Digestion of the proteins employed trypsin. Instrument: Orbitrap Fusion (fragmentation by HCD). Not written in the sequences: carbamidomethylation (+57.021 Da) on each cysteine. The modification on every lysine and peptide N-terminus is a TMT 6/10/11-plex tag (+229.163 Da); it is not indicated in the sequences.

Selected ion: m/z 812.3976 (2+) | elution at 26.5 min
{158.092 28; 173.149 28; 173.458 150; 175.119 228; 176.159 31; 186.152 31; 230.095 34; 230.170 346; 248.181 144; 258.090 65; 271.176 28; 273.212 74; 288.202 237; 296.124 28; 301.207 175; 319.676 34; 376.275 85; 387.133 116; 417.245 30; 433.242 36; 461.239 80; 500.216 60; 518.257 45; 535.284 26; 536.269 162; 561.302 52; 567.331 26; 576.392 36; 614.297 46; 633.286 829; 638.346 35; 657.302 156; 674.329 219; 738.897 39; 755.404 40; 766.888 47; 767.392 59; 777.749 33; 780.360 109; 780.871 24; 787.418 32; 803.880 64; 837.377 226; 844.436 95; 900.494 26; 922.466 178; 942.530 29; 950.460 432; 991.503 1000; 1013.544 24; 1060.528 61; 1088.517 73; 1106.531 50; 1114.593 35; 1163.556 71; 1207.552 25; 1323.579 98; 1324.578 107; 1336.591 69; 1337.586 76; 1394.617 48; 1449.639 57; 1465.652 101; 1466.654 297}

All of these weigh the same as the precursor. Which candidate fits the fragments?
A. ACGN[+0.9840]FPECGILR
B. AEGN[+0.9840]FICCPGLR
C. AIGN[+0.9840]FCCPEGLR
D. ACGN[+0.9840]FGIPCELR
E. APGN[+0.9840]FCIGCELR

Candidate D. b and y ions matched: 13 for A, 5 for B, 5 for C, 19 for D and 7 for E.

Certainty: 0.99
Annotated peaks: 158.092 y1-NH3 | 175.119 y1 | 230.095 int PC-CO | 230.170 cleaved tag | 258.090 int PC | 271.176 y2-NH3 | 273.212 a1 | 288.202 y2 | 301.207 b1 | 387.133 int PCE | 417.245 y3 | 433.242 a2 | 461.239 b2 | 500.216 int IPCE | 518.257 b3 | 633.286 b4 | 657.302 y5-NH3 | 674.329 y5 | 780.360 b5 | 787.418 y6 | 803.880 precursor-NH3^2 | 837.377 b6 | 844.436 y7 | 922.466 a7 | 950.460 b7 | 991.503 y8 | 1088.517 y9-H2O | 1106.531 y9 | 1163.556 y10 | 1207.552 b9 | 1323.579 y11 | 1324.578 y11 M+1 | 1336.591 b10 | 1337.586 b10 M+1